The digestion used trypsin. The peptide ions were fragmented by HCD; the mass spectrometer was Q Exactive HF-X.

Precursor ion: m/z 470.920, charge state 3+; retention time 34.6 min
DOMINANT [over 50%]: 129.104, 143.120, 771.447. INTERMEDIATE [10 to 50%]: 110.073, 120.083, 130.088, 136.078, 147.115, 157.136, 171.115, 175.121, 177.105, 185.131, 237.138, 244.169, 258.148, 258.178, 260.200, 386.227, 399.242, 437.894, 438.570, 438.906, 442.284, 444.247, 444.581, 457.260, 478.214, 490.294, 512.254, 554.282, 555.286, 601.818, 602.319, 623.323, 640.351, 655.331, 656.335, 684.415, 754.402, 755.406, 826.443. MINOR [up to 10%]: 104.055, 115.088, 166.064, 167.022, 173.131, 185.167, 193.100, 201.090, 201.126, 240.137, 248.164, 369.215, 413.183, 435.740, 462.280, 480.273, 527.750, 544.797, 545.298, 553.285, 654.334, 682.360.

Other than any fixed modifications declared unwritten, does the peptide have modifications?
Yes, the peptide is modified: oxidation on M4.

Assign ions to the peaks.
147.12	y1
244.17	y2
656.34	y11^2+
437.89	y11^3+
237.14	b2
478.21	b8^2+
527.75	b9^2+
129.10	y1-18
130.09	y1-17
104.06	imm(M)
110.07	imm(H)
136.08	imm(Y)

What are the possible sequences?
VHVM[Oxidation]GYHDVLPK
Confidence: 99%
Alternatives: none
Likely co-fragmented peptide: GLSSTHVKL/2 at m/z 471.28, with b2 171.12, b3 258.15, y2 260.20, b7 682.36, y6 684.42, y7 771.45